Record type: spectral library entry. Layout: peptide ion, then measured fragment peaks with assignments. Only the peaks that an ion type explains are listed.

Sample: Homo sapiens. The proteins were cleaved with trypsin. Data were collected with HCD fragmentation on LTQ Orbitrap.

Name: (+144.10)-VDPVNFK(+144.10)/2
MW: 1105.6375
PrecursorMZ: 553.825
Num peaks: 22
120.080 2 immonium F
145.109 25 intact tag
169.134 7 internal PV-CO
197.128 3 internal PV
216.183 6 a1
244.177 10 b1
274.189 2 y1-NH3
291.215 37 y1
311.171 3 internal PVN
359.204 89 b2
420.273 2 y2-H2O
438.283 47 y2
456.259 1 b3
458.239 1 internal PVNF
535.300 8 y3-NH3
545.316 1 precursor-NH3^2+
651.396 8 y4
669.371 5 b5
731.421 5 y5-NH3
748.447 100 y5
845.460 1 y6-H2O
863.476 7 y6
Confidence in the match: 99%